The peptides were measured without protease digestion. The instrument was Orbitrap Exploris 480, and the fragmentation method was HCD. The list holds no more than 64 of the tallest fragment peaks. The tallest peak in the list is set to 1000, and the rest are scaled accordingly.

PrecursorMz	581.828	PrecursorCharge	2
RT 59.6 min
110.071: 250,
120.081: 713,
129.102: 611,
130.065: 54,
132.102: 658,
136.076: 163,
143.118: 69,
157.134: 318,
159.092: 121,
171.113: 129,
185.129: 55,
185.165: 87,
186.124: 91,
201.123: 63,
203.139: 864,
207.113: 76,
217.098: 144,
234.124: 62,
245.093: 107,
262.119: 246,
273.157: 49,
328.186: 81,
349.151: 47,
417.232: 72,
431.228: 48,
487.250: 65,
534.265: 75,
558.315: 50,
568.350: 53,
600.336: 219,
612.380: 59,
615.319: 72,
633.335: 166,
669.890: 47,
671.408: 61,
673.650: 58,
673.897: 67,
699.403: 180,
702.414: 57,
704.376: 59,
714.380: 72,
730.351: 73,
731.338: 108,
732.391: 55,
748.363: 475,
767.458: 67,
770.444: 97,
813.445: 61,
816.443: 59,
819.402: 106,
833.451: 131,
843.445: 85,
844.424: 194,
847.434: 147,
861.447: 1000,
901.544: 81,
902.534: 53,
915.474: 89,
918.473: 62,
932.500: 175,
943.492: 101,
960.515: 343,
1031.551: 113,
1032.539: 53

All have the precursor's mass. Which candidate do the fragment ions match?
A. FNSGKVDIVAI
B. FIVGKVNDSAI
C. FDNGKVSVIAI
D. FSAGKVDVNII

Option A: FNSGKVDIVAI. b and y ions that find a matching peak: 12 for A, 4 for B, 6 for C and 3 for D.

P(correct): 0.99
Peak identities:
| m/z | ion |
|---|---|
| 861.45 | b(8) |
| 203.14 | y(2) |
| 120.08 | imm. F |
| 132.10 | y(1) |
| 748.36 | b(7) |
| 960.52 | b(9) |
| 262.12 | b(2) |
| 844.42 | b(8)-17 |
| 633.34 | b(6) |
| 833.45 | a(8) |
| 171.11 | internal VA |
| 1031.55 | b(10) |
| 731.34 | b(7)-17 |
| 245.09 | b(2)-17 |
| 943.49 | b(9)-17 |
| 186.12 | internal GK |
| 328.19 | internal VDI |
| 901.54 | y(9) |
| 534.27 | b(5) |
| 730.35 | b(7)-18 |
| 615.32 | b(6)-18 |
| 143.12 | internal VA-28 |
| 234.12 | a(2) |
| 185.13 | y(2)-18 |
| 273.16 | internal SGK |
| 431.23 | b(8)(2+) |
| 349.15 | b(3) |